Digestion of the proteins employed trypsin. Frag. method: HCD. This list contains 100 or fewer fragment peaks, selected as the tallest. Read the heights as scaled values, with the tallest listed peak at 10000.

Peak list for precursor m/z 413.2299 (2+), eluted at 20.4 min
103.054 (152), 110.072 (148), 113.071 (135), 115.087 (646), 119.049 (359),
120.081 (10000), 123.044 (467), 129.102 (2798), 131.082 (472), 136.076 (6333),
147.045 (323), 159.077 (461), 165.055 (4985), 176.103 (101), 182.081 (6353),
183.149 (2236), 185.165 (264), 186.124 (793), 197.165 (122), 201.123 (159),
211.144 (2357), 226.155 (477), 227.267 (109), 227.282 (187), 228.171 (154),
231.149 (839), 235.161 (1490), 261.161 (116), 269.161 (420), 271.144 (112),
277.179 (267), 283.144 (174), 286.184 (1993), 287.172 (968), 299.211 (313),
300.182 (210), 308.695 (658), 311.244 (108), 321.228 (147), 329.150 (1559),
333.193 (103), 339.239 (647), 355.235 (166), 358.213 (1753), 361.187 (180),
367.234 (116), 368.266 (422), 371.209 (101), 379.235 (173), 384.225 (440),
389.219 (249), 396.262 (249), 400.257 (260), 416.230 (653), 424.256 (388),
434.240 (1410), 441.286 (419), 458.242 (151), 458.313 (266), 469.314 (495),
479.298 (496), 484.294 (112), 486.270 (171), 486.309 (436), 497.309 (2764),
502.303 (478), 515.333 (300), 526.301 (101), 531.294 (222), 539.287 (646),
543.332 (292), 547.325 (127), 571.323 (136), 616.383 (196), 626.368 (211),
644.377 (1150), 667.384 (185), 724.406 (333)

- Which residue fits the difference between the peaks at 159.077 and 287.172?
  They sit 128.095 apart, and that matches lysine (K) (residue mass 128.095).

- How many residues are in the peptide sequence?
  7 amino acid residues.

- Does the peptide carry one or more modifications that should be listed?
  Negative.

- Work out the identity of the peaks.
  imm(F) 120.081
a(2) 131.082
imm(Y) 136.076
b(2) 159.077
y(1) 182.081
internal PI-CO 183.149
internal GK 186.124
internal PI 211.144
internal KP 226.155
internal IF 261.161
b(3)-H2O 269.161
b(3) 287.172
y(2) 329.150
internal KPI 339.239
internal PIF 358.213
b(4) 384.225
internal GKPI 396.262
a(5) 469.314
b(5)-H2O 479.298
internal KPIF 486.309
b(5) 497.309
y(4) 539.287
a(6) 616.383
b(6)-H2O 626.368
b(6) 644.377
y(5) 667.384
y(6) 724.406

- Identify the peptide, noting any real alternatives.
  TGKPIFY, confident

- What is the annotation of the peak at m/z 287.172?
  m/z 287.172 is labelled b(3), which refers to the first 3 residues (TGK), charge 1+.